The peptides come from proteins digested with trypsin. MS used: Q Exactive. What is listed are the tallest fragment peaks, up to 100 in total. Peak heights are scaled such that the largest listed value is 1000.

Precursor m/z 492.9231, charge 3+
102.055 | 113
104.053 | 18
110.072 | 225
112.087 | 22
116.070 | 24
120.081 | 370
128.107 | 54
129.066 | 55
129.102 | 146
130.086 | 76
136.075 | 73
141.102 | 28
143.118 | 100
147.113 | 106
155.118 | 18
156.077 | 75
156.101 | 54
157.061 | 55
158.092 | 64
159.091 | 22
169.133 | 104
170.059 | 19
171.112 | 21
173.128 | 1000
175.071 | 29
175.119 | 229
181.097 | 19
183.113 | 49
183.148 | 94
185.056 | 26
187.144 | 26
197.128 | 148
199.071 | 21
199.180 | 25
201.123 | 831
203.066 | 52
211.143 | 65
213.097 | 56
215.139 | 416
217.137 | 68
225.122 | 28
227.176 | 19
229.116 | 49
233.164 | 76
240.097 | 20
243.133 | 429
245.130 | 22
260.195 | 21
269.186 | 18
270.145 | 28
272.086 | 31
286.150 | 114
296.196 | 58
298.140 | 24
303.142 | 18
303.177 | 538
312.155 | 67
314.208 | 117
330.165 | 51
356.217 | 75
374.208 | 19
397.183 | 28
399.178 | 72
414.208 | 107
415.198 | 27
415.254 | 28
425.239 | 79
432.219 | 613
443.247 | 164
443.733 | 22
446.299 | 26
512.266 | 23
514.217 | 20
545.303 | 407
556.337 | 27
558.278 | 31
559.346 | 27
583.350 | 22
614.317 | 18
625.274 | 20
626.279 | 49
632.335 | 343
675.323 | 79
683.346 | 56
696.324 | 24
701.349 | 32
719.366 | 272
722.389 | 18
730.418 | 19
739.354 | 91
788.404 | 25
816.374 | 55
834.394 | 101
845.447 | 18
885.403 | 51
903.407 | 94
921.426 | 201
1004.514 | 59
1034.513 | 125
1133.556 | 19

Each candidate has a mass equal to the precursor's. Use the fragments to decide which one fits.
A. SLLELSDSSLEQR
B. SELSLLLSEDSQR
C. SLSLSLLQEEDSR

A
b and y ions with a match: 13 for A, 4 for B and 2 for C.

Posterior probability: 99%
Interpreted peaks:
102.055  immonium E
112.087  immonium R-17
157.061  internal SS-18
158.092  y1-17
173.128  a2
175.071  internal SS
175.119  y1
183.113  b2-18
185.056  internal SD-18
199.180  internal LL-28
201.123  b2
203.066  internal SD
215.139  internal LE-28
225.122  internal LE-18
227.176  internal LL
243.133  internal LE
286.150  y2-17
296.196  b3-18
303.177  y2
312.155  internal ELS-18
314.208  b3
330.165  internal ELS
356.217  internal LLE
414.208  y3-18
415.254  a4
425.239  b4-18
432.219  y3
443.247  b4
545.303  y4
556.337  b5
632.335  y5
701.349  y6-18
719.366  y6
834.394  y7
903.407  y8-18
921.426  y8
1034.513  y9